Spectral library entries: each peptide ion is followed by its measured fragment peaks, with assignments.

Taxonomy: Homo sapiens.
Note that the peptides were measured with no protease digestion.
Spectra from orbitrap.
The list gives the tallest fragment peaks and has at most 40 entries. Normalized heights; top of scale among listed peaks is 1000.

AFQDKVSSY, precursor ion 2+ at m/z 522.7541
84.045[69] <immonium Q-17>
84.081[67] <immonium K-17>
86.097[83]
101.071[222] <immonium Q>
110.071[176]
120.081[791] <immonium F>
129.102[132]
136.062[135]
136.075[337] <immonium Y>
165.054[127]
165.102[43]
182.081[422] <y1>
191.118[1000] <a2>
219.113[203] <b2>
223.155[120]
244.094[43] <internal QD>
251.149[51]
269.113[171] <y2>
276.135[61] <internal FQ>
343.196[48] <internal DKV>
344.679[55]
354.177[55]
358.677[71]
372.189[56] <internal QDK>
436.223[42]
453.244[57]
454.229[168]
471.255[130] <internal QDKV>
541.261[43]
558.288[47]
583.308[81] <y5>
628.295[58]
645.316[40]
671.349[47] <b6-18>
689.360[58] <b6>
698.335[310] <y6>
730.310[50]
808.380[305] <y7-18>
809.372[268] <y7-17>
826.396[202] <y7>
Certainty: firm

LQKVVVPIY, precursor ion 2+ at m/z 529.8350
74.060[47]
84.045[88] <immonium Q-17>
84.081[187] <immonium K-17>
86.097[861] <immonium L/I>
101.072[66] <immonium Q>
104.053[102]
110.072[70]
115.087[57]
120.081[359]
129.103[198]
131.118[61]
136.076[1000] <immonium Y>
143.118[50]
165.055[423]
172.116[100]
182.082[855] <y1>
183.150[388] <internal PI-28>
193.097[104]
197.129[57] <internal VP>
199.145[68] <internal VV>
205.098[69]
211.144[289] <internal PI>
217.137[308]
239.103[217]
242.150[127] <b2>
245.077[50]
295.165[54] <y2>
345.144[98]
392.218[167] <y3>
426.309[85] <internal KVVV>
433.159[51]
469.313[52] <b4>
566.366[79]
568.381[115] <b5>
636.449[94]
637.442[88]
665.436[699]
667.450[145] <b6>
736.508[61]
814.448[251]
Certainty: firm

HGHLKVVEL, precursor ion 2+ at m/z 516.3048
72.079[823] <immonium V>
74.061[97]
84.045[119] <immonium E-18>
84.081[682] <immonium K-17>
86.097[773] <immonium L/I>
102.056[128] <immonium E>
110.072[1000] <immonium H>
116.071[115]
120.081[131]
129.102[640]
132.102[210] <y1>
136.076[420]
143.082[139]
161.092[148]
165.055[162]
171.150[189] <internal VV-28>
182.082[287]
189.087[113]
195.088[590] <b2>
197.128[168]
199.144[98] <internal VV>
201.123[232] <internal VE-28>
229.119[390] <internal VE>
243.135[888] <y2-18>
251.150[149] <internal HL>
261.144[126] <y2>
314.136[309] <b3-18>
332.148[194] <b3>
336.166[107]
445.232[345] <b4>
462.257[113]
573.328[232] <b5>
654.387[638] <b6-18>
672.393[477] <b6>
728.334[108]
743.470[141] <a7>
771.464[549] <b7>
843.359[280]
900.514[216] <b8>
1031.570[394]
Certainty: firm